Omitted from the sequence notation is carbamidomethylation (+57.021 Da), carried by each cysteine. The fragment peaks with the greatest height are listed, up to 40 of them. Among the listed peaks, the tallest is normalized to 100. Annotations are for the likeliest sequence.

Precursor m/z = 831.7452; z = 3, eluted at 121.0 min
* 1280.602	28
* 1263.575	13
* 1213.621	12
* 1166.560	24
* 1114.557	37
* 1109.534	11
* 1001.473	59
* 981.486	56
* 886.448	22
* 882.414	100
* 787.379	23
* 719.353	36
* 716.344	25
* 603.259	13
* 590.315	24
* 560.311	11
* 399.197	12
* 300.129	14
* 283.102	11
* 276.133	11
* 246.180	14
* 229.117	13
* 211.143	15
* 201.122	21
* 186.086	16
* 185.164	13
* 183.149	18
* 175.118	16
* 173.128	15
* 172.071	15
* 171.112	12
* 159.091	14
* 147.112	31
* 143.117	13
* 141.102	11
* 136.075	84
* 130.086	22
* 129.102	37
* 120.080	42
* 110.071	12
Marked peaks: {"y1-H2O+": 129.102, "y1-NH3+": 130.086, "imm. Y": 136.075, "a2+": 143.117, "y1+": 147.112, "b2+": 171.112, "int. NG": 172.071, "int. GQ": 186.086, "int. DL-CO": 201.122, "int. DL": 229.117, "y2+": 246.180, "int. NGQ": 300.129, "int. VNGQ": 399.197, "y5+": 590.315, "b6+": 603.259, "b7+": 716.344, "y6+": 719.353, "b8+": 787.379, "y7+": 882.414, "b9+": 886.448, "y8+": 981.486, "b10+": 1001.473, "y9+": 1109.534, "b11+": 1114.557, "y10+": 1166.560, "b12+": 1213.621, "y11-NH3+": 1263.575, "y11+": 1280.602}
Call: LGPGMM[+15.9949]IAVDLVNGQVYENTEVK
Confidence: 55%
Alternative assignments: LGPGM[+15.9949]MIAVDLVNGQVYENTEVK (35%)
The fragments leave the site open.
Precursor neutral mass: 2492.214 Da

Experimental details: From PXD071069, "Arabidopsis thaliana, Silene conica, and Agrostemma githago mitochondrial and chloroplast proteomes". Experimental condition: organism: Arabidopsis thaliana; strain: Col-0; material: purified chloroplasts from rosette leaves; time: about 9 weeks after sowing; medium: potting mix, short day (10 h light); extract: PreOmics iST lysis, S-trap tryptic digest. Digestion was done with trypsin. Acquired on Q Exactive HF with HCD.